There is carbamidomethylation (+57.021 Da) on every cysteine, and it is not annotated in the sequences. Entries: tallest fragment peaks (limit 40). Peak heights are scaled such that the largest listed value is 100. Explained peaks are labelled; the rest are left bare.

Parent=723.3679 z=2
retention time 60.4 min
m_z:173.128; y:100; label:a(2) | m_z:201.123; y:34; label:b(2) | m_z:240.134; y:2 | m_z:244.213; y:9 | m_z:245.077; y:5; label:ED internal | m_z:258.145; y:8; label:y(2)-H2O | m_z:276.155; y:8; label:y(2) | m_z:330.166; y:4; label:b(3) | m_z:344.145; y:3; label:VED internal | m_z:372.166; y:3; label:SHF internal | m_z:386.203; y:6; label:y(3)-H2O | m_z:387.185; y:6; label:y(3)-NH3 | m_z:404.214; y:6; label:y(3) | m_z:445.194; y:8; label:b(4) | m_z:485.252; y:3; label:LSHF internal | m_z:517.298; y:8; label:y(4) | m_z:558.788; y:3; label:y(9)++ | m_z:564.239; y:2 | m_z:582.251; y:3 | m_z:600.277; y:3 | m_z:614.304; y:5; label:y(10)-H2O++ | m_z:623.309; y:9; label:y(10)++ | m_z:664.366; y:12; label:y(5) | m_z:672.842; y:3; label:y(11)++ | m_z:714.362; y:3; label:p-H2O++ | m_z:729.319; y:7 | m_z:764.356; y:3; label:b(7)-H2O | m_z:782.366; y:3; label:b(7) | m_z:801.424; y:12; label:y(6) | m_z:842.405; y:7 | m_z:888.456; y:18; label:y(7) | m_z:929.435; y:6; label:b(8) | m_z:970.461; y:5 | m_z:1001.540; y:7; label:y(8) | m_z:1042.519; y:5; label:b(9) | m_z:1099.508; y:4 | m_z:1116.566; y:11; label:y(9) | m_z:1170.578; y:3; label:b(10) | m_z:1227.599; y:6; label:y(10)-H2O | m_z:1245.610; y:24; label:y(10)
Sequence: TVEDLSHFIQEK (0.99)
Formula: C64H100N16O22; Theoretical neutral mass: 1444.7198 Da; Mass error: +1.0 ppm; Source protein: protein disulfide-isomerase (EHI_071590, C4MB38); Residues: 143-154; Protein's organism: Entamoeba histolytica; Neutral mass: 1444.721 Da; Residues the ladder does not order: E11-K12

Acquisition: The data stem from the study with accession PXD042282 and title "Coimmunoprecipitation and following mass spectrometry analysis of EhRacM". The sample derives from Entamoeba histolytica HM-1:IMSS. Sample conditions: strain: HM-1:IMSS; material: trophozoites; genotype: empty vector (pEhEx-HA mock); treatment: DSP crosslinking; medium: BIS medium; extract: anti-HA co-immunoprecipitation eluate. Enzymatic digestion was performed using trypsin. Analysis was carried out on Orbitrap Fusion Lumos.